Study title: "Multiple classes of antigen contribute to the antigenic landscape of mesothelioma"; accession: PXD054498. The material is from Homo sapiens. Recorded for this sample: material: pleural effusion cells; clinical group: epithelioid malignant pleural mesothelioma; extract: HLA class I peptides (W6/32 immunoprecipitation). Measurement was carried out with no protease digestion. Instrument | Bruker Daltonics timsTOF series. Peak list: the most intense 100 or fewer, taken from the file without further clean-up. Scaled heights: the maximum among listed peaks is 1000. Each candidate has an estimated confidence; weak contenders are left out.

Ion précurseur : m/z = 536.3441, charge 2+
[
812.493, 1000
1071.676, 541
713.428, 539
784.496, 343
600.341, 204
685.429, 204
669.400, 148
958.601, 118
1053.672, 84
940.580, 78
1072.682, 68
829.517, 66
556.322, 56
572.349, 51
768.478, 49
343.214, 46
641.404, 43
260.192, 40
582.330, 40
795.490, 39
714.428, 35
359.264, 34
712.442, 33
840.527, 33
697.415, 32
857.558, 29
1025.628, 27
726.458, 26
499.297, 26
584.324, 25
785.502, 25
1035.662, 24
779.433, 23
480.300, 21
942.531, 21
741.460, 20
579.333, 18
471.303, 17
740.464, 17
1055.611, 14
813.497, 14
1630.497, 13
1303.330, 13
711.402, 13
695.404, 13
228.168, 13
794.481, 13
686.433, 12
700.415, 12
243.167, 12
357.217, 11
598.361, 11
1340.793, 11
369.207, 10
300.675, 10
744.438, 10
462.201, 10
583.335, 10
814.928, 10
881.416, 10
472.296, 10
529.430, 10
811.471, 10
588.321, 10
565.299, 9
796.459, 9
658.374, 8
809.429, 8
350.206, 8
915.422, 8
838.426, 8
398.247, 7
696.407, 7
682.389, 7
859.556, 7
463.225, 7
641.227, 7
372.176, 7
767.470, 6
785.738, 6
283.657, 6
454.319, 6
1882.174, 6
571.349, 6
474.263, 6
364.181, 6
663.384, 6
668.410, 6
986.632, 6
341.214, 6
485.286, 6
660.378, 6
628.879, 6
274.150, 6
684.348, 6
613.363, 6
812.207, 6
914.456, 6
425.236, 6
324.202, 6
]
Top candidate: TIRQTIVKL
Confidence: high, 99%
Modified residues: none
Elemental formula: C48H90N14O13
Precursor mass error: -7.0 ppm
Explained intensity: 72%
Backbone bonds with an ion: 6 of 8
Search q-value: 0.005
Protein match: Syntaxin-4 (STX4, Q12846)
Taxon: Homo sapiens
Stretches of unproven order: T1-I2, R3-Q4
Labelled peaks:
228.17 y4-NH3 2+
243.17 y2-NH3
260.19 y2
300.68 b5 2+
357.22 b6 2+
359.26 y3
398.25 int IRQ
471.30 a4
499.30 b4
572.35 a5
582.33 b5-H2O
583.34 b5-H2O M+1
600.34 b5
685.43 a6
686.43 a6 M+1
713.43 b6
714.43 b6 M+1
784.50 a7
785.50 a7 M+1
794.48 b7-H2O
812.49 b7
813.50 b7 M+1
840.53 y7-NH3
857.56 y7
940.58 b8
1071.68 prec
1072.68 prec M+1